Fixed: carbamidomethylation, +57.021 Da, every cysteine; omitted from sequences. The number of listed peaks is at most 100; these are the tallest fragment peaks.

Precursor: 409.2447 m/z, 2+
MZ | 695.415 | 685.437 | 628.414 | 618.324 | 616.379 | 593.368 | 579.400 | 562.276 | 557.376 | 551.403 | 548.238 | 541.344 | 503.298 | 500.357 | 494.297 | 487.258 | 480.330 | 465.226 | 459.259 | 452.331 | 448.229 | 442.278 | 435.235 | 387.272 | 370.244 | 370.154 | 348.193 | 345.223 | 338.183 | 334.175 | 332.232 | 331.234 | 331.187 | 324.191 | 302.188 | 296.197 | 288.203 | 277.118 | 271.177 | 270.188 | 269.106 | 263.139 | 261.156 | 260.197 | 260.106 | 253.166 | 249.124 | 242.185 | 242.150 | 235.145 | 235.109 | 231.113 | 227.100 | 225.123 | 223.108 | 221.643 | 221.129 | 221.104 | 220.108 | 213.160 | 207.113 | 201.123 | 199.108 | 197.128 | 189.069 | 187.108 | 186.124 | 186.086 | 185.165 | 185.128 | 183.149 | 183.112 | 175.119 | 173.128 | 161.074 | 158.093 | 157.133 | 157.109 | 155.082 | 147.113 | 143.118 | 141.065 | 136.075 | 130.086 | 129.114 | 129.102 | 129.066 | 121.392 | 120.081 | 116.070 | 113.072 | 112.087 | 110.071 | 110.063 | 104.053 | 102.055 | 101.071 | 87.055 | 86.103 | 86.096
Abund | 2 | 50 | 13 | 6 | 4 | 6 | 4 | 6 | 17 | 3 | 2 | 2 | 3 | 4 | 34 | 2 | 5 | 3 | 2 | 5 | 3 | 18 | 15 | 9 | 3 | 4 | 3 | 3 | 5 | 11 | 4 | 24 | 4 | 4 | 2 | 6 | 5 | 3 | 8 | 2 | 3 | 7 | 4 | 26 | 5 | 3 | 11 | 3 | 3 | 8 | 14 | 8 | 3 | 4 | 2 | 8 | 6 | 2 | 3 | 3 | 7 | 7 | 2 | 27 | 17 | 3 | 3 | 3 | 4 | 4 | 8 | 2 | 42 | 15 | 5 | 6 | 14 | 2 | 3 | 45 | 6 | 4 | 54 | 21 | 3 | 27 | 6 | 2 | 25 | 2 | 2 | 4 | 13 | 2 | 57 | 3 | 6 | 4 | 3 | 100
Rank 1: (-18.01)-ELVYAIK - favoured; MGAGIVLR as its M+1 isotope - outside chance
Different peptides fit this precursor.
Precursor neutral mass: 816.475 Da
Ions assigned, taking the likeliest candidate: imm. L/I at 86.096 | imm. E at 102.055 | y1-H2O at 129.102 | y1-NH3 at 130.086 | imm. Y at 136.075 | y1 at 147.113 | a2 at 197.128 | b2-H2O at 207.113 | b2 at 225.123 | y2-H2O at 242.185 | y2 at 260.197 | a3 at 296.197 | b3 at 324.191 | y3 at 331.234 | int(VYA) at 334.175 | int(YAI) at 348.193 | a4 at 459.259 | b4 at 487.258 | y4 at 494.297 | y5 at 593.368

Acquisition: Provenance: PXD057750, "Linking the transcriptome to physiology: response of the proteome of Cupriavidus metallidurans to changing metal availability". Organism: Cupriavidus metallidurans CH34. Experimental condition: medium: Tris-buffered mineral salt medium with sodium gluconate. The protein sample was treated with trypsin for digestion. Acquisition details: instrument Orbitrap Exploris 480, fragmentation HCD.